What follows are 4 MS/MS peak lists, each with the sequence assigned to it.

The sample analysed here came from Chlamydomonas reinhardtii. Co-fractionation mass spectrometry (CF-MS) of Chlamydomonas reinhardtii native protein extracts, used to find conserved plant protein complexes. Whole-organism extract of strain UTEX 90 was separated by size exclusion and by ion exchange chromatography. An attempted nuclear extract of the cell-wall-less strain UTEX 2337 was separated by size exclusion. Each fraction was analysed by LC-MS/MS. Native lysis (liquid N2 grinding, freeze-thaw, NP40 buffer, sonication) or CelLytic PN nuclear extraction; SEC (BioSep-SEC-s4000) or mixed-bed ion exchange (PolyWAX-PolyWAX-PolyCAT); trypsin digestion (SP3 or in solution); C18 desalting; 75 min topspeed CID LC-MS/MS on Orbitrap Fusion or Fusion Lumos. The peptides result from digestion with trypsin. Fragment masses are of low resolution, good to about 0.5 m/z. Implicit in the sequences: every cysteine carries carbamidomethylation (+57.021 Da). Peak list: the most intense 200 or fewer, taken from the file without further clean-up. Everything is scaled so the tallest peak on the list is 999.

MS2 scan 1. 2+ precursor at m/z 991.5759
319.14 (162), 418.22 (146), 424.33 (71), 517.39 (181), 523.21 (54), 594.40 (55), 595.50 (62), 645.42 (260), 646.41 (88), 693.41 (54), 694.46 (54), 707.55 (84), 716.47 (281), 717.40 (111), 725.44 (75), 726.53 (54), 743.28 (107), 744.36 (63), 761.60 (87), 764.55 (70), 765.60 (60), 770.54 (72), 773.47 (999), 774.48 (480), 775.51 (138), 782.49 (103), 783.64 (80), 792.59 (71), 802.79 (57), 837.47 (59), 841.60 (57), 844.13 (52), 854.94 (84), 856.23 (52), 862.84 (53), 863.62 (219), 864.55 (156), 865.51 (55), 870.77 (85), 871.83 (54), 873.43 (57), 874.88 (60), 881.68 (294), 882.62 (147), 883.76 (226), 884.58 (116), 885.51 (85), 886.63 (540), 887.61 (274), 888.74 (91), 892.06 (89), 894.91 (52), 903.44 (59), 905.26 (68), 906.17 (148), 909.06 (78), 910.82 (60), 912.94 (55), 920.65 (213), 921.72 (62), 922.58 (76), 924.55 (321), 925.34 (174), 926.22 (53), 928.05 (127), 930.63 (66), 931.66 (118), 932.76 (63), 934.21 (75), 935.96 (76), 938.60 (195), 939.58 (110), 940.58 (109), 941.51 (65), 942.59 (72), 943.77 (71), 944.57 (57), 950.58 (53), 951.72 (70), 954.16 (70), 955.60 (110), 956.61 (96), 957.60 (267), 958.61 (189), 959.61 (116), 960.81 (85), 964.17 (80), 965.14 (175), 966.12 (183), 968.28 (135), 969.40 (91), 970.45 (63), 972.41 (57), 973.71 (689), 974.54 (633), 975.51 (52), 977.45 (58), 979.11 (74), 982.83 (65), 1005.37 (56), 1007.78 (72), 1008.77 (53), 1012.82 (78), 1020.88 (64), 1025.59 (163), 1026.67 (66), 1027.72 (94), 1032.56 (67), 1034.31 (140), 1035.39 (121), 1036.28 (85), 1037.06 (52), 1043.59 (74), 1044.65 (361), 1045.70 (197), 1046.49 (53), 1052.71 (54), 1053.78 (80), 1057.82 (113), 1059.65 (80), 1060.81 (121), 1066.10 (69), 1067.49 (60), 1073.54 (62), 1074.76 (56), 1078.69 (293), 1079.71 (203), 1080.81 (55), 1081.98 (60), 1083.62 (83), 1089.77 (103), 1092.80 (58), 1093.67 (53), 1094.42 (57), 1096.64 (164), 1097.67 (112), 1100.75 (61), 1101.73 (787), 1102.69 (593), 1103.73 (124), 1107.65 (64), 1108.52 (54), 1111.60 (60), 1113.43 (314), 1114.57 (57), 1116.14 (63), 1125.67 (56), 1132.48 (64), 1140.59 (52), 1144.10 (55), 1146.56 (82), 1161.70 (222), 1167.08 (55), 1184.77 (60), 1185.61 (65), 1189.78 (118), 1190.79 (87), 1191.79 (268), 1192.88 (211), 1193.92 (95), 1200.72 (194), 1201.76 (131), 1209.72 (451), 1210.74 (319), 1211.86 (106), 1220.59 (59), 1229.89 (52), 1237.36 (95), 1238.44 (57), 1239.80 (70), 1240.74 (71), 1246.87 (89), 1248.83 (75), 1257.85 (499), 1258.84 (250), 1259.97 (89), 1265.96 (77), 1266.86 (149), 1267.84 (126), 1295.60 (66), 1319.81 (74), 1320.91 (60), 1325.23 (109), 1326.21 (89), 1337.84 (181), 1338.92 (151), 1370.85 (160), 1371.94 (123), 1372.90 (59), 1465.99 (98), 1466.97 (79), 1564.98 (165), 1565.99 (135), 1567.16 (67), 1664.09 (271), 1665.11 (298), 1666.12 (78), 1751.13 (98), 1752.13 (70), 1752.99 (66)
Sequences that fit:
#1 AALVASVLGVGSALGAQVVSGR, 0.99
Calculated monoisotopic mass: 1981.1320 Da | Cleavages seen: 14 of 21 | Protein: Flagellar associated protein (CHLRE_12g487700v5, A0A2K3D2B3) | Residues: 55-76 | Species: Chlamydomonas reinhardtii | Residues the ladder does not order: A1-V7, G21-R22
Ions assigned: {"319.14": "y3", "418.22": "y4", "517.39": "y5", "594.40": "b7-H2O", "645.42": "y6", "646.41": "y6 iso1", "707.55": "b8-H2O", "716.47": "y7", "717.40": "y7 iso1", "725.44": "b8", "764.55": "b9-H2O", "773.47": "y8", "774.48": "y8 iso1", "782.49": "b9", "863.62": "b10-H2O", "864.55": "b10-H2O iso1", "881.68": "b10", "882.62": "b10 iso1", "886.63": "y9", "887.61": "y9 iso1", "920.65": "b11-H2O or y20^2+", "938.60": "b11", "939.58": "b11 iso1", "957.60": "y10", "958.61": "y10 iso1", "1007.78": "b12-H2O", "1008.77": "b12-H2O iso1", "1025.59": "b12", "1044.65": "y11", "1045.70": "y11 iso1", "1078.69": "b13-H2O", "1079.71": "b13-H2O iso1", "1083.62": "y12-H2O", "1096.64": "b13", "1097.67": "b13 iso1", "1101.73": "y12", "1102.69": "y12 iso1", "1191.79": "b14-H2O", "1192.88": "b14-H2O iso1", "1200.72": "y13", "1201.76": "y13 iso1", "1209.72": "b14", "1210.74": "b14 iso1", "1239.80": "y14-H2O", "1240.74": "y14-NH3", "1248.83": "b15-H2O", "1257.85": "y14", "1258.84": "y14 iso1", "1266.86": "b15", "1267.84": "b15 iso1", "1319.81": "b16-H2O", "1320.91": "b16-H2O iso1", "1337.84": "b16", "1338.92": "b16 iso1", "1370.85": "y15", "1371.94": "y15 iso1", "1465.99": "b17", "1466.97": "b17 iso1", "1564.98": "b18", "1565.99": "b18 iso1", "1664.09": "b19", "1665.11": "b19 iso1", "1751.13": "b20", "1752.13": "b20 iso1"}

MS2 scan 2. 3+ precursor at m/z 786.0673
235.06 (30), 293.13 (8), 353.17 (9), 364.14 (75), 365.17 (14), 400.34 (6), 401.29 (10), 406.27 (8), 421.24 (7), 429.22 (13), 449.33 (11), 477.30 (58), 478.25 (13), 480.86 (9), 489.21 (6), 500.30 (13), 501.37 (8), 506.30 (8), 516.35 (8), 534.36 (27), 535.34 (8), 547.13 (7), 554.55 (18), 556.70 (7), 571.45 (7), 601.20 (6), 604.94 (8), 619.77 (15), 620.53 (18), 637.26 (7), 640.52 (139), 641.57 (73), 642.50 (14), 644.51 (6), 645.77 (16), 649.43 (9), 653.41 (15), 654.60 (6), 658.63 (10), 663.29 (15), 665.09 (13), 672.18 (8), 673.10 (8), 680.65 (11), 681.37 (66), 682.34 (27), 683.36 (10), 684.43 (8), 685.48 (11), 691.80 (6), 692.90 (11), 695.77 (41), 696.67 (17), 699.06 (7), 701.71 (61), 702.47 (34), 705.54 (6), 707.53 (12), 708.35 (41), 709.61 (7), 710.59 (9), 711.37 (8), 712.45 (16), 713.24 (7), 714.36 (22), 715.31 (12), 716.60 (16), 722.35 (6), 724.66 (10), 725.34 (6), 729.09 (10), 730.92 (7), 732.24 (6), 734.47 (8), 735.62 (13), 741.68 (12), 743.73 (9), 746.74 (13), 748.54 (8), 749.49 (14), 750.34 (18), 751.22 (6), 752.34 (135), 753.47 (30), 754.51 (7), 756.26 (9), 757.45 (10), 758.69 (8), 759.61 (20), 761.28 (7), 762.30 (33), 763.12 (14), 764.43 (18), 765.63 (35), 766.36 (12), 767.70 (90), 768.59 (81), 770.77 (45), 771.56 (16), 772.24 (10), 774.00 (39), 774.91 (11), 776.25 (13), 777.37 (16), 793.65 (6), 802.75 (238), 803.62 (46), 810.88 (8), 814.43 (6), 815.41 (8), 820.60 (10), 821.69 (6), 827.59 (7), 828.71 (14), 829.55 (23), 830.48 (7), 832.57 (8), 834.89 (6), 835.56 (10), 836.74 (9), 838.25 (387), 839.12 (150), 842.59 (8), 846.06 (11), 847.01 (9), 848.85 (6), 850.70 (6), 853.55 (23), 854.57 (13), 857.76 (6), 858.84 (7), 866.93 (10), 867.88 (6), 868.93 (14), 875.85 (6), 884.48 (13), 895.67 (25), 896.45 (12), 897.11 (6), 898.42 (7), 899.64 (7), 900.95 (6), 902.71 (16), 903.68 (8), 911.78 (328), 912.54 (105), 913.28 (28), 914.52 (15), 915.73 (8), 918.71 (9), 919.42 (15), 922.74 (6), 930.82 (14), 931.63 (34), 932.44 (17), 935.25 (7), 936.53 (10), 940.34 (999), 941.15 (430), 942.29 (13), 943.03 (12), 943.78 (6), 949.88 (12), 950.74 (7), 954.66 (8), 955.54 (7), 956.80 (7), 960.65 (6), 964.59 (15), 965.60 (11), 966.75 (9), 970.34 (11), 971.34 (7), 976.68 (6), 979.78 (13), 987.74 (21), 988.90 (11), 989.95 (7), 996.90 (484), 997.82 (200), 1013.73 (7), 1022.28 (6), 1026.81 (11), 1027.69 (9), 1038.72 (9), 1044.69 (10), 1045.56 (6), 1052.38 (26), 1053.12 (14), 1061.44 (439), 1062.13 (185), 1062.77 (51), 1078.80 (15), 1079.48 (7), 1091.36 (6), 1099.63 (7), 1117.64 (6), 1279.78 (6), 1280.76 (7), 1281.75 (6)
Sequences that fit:
#1 AYELGFATTYMFGGSRPVFLK via the M+1 peak, 0.99
Calculated monoisotopic mass: 2354.1769 Da | Cleavages seen: 8 of 20 | Protein: HotDog ACOT-type domain-containing protein (CHLRE_01g037350v5, A0A2K3E750) | Residues: 398-418 | Species: Chlamydomonas reinhardtii | Residues the ladder does not order: T9-K21
Ions assigned: {"235.06": "b2", "364.14": "b3", "365.17": "b3 iso1", "477.30": "b4", "478.25": "b4 iso1", "534.36": "b5", "535.34": "b5 iso1", "681.37": "b6", "682.34": "b6 iso1", "752.34": "b7", "753.47": "b7 iso1", "762.30": "y20^3+", "802.75": "y14^2+", "838.25": "y15^2+", "853.55": "b8", "854.57": "b8 iso1", "911.78": "y16^2+", "940.34": "y17^2+", "996.90": "y18^2+", "1061.44": "y19^2+"}

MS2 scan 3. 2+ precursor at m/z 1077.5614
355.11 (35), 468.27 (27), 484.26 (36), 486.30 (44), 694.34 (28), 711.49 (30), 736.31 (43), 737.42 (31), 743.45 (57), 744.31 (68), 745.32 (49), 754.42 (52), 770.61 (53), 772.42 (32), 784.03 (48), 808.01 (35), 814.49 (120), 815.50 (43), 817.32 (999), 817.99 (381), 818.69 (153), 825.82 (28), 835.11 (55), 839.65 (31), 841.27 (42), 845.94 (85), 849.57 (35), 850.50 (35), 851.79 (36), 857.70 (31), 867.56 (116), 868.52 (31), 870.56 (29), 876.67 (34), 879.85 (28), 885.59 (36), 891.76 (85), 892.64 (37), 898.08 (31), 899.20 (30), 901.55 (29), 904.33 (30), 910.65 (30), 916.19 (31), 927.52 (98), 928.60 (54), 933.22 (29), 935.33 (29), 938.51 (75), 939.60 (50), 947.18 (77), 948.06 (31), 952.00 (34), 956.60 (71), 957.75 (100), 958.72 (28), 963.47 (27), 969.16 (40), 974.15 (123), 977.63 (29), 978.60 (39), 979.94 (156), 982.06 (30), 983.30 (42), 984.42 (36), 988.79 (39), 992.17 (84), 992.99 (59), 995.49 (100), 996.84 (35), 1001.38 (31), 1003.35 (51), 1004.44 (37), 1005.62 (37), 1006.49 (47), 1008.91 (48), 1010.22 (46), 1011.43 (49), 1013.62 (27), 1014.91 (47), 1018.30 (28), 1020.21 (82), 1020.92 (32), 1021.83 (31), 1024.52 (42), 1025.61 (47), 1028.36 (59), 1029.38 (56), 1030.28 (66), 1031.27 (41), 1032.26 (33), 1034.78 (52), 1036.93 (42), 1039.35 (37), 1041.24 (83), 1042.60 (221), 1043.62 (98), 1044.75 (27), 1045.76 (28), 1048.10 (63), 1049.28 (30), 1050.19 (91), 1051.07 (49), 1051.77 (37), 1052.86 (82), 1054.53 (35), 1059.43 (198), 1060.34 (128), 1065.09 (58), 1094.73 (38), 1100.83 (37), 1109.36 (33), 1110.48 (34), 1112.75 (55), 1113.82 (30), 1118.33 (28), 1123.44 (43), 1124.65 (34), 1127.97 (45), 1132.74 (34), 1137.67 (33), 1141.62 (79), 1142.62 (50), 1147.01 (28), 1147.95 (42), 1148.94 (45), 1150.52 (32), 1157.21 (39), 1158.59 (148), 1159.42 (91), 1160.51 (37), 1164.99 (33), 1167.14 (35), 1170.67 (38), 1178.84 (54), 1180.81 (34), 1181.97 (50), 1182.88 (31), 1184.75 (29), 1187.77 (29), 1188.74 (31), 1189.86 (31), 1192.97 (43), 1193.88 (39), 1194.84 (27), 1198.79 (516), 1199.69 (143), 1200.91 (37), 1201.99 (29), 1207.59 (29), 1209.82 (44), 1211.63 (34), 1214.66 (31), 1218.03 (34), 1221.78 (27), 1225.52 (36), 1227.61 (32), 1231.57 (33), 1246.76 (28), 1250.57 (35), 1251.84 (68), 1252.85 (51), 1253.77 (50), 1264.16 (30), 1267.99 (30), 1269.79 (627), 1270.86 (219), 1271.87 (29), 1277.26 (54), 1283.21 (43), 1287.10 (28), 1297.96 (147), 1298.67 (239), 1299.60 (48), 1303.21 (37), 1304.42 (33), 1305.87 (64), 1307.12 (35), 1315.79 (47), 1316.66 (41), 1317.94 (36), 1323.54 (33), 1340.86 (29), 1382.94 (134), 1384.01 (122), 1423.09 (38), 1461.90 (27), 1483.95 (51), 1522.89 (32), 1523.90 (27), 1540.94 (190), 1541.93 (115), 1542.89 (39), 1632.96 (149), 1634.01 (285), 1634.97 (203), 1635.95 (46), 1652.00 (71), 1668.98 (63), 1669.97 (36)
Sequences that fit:
#1 N[+0.9840]GTVIQGTIAGVDIAMNTHLK, 0.95
Calculated monoisotopic mass: 2153.1151 Da | Cleavages seen: 13 of 20 | Protein: Small nuclear ribonucleoprotein Sm D1 (CHLRE_16g665400v5, A0A2K3CTT9) | Residues: 22-42 | Species: Chlamydomonas reinhardtii | Residues the ladder does not order: G2-V4, M16-K21
Ions assigned: {"486.30": "b5", "743.45": "y6", "772.42": "b8", "814.49": "y7", "815.50": "y7 iso1", "867.56": "b9-H2O", "885.59": "b9", "891.76": "y17^2+", "927.52": "y8", "956.60": "b10", "1013.62": "b11", "1020.21": "y20^2+", "1025.61": "y9-NH3", "1042.60": "y9", "1043.62": "y9 iso1", "1094.73": "b12-H2O", "1112.75": "b12", "1113.82": "b12 iso1", "1198.79": "y11", "1199.69": "y11 iso1", "1269.79": "y12", "1270.86": "y12 iso1", "1340.86": "b14", "1382.94": "y13", "1384.01": "y13 iso1", "1483.95": "y14", "1522.89": "y15-H2O", "1540.94": "y15", "1541.93": "y15 iso1", "1652.00": "y16-NH3", "1668.98": "y16", "1669.97": "y16 iso1"}

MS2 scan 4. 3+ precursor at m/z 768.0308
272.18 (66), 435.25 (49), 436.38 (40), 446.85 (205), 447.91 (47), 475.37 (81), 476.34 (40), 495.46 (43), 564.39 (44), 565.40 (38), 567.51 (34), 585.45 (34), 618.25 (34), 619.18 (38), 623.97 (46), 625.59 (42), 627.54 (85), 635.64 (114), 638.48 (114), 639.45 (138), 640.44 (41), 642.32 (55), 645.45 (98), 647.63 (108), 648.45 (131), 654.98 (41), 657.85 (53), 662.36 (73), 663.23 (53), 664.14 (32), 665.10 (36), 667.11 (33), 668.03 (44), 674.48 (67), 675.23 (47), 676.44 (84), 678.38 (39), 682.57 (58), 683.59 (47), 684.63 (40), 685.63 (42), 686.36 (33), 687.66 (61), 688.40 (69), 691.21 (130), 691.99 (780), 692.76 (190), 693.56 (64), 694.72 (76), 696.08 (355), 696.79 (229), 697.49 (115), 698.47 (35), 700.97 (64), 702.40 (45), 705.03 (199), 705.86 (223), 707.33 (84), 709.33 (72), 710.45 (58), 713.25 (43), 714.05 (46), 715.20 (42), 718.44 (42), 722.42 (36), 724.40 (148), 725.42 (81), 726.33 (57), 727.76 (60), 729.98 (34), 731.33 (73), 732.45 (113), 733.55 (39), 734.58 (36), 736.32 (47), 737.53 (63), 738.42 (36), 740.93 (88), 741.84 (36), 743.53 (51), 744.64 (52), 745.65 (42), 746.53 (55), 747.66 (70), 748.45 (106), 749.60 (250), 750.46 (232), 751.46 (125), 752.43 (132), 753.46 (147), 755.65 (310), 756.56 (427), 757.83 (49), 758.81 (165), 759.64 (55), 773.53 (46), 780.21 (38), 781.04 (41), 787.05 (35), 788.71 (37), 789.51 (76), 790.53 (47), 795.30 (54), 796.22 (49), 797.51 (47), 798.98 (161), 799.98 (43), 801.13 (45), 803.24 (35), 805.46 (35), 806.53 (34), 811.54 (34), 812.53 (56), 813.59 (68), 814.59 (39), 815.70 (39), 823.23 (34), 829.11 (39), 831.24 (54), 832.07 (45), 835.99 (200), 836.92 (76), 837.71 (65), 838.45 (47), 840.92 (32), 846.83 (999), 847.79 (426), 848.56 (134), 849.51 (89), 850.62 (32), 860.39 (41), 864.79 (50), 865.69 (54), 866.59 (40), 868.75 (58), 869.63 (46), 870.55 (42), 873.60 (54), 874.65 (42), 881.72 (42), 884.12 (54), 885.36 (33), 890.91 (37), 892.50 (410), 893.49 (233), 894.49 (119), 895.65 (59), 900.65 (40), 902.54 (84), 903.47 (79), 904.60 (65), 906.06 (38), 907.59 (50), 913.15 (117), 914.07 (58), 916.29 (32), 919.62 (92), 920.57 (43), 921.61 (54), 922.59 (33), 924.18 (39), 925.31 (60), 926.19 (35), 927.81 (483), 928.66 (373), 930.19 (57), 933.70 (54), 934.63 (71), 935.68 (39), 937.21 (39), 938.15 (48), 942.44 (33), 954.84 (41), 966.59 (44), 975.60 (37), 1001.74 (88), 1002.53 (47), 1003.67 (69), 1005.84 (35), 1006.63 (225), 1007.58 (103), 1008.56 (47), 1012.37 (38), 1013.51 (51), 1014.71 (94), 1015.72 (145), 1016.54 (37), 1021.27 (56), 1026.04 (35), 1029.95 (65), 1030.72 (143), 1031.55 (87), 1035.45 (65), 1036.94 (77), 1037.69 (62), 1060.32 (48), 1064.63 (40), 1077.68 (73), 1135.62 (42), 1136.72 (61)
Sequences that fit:
#1 QLWQHILSCQNPACEYPR via the M+2 peak, 0.98
Calculated monoisotopic mass: 2299.0626 Da | Cleavages seen: 5 of 17 | Protein: histone acetyltransferase (CHLRE_03g189650v5, A0A2K3DYA7) | Residues: 459-476 | Species: Chlamydomonas reinhardtii | Residues the ladder does not order: Q1-L7, S8-N11, E15-R18
Ions assigned: {"446.85": "y7^2+", "564.39": "y4", "676.44": "b5-NH3", "696.08": "b11-H2O^2+", "705.03": "b11^2+", "707.33": "y5-NH3", "724.40": "y5", "725.42": "y5 iso1", "753.46": "b12^2+", "892.50": "y7", "893.49": "y7 iso1", "902.54": "b7-NH3", "919.62": "b7", "920.57": "b7 iso1", "1006.63": "b8 or y8"}